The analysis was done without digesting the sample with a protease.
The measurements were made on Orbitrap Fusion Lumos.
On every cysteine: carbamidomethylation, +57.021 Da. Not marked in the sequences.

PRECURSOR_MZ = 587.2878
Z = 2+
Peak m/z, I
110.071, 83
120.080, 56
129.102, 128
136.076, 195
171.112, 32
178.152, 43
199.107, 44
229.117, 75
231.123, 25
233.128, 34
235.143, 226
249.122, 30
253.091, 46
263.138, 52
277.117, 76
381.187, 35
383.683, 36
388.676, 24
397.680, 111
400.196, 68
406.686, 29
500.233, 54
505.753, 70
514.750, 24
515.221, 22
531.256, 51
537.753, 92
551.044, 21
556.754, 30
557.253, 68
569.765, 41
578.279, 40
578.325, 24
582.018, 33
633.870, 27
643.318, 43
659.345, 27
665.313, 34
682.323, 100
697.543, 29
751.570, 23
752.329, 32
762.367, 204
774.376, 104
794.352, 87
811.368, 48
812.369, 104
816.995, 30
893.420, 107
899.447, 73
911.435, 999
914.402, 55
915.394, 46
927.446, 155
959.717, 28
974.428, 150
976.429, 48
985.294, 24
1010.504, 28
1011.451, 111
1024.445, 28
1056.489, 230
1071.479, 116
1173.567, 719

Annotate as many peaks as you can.
y4 (531.26), y5 +K (659.35), y6 +D (774.38), y7 +H (911.44), y8 +V (1010.50), y8++ (505.75), b2 +YV (263.14), b3 +H (400.20), b4 +D (515.22), b5 +K (643.32), b7 +HF (927.45), b8 +E (1056.49), y2-H2O (229.12), y7-H2O (893.42), b6-H2O (762.37), a2 (235.14), a7 (899.45), p-H2O++ (578.28), p (1173.57), FE-CO internal (249.12), HD internal (253.09), FE internal (277.12), HDK internal (381.19), imm H (110.07), imm F (120.08), imm Y (136.08)

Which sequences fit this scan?
YVHDKHFEV
P(correct): 99%

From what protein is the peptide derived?
G1/S-specific cyclin-E2 (CCNE2, O96020, Homo sapiens), residues 124 to 132.

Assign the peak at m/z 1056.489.
m/z 1056.489: b8, the first 8 residues (YVHDKHFE), charge 1+.

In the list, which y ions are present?
y4, y5, y6, y7 and y8.

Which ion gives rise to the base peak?
The ion y7 accounts for m/z 911.435: the last 7 residues (HDKHFEV), charge 1+.